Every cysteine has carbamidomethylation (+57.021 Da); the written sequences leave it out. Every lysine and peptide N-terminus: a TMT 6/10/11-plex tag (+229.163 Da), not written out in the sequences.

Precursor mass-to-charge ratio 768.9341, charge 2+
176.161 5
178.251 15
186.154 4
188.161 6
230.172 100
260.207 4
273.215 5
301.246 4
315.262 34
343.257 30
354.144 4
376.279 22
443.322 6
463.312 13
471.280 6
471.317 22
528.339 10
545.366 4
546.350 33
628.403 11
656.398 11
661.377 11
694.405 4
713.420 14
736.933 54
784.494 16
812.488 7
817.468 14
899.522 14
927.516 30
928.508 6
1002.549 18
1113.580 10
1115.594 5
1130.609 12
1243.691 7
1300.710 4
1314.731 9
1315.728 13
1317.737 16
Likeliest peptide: IQGQGVDM[Oxidation]SK (confidence 0.99)
Mods: oxidation on M8
Calculated monoisotopic mass: 1535.8383 Da
Error: +10.0 ppm
Intensity explained: 78%
Backbone bonds with an ion: 9 of 9
Protein match: Glycoside hydrolase family 18 (Dhaf_4489, B8FWJ2)
Location: 557-566
Organism: Desulfitobacterium hafniense
Termini: one end was not made by the enzyme
Order not shown by the fragments: none
Matched peaks: tag ion (230.17), precursor-64(2+) (736.93), a1 (315.26), y3-64 (546.35), b7 (927.52), b1 (343.26), b2 (471.32), y1 (376.28), y8-64 (1002.55), a6 (784.49), a7 (899.52), y6-64 (817.47), b5 (713.42), y2 (463.31), y9-64 (1130.61), b4 (656.40), y4-64 (661.38), a4 (628.40), b3 (528.34), b6 (812.49), a2 (443.32)

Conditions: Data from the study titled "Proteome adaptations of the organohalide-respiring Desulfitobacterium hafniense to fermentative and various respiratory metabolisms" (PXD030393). Taxon: Desulfitobacterium hafniense DCB-2. Sample conditions: strain: DCB-2; material: cells; extract: OFF-Gel peptide fraction; fraction: 06. Proteolysis was carried out with trypsin. Instrument used: Orbitrap Fusion Lumos. Fragmentation used: HCD.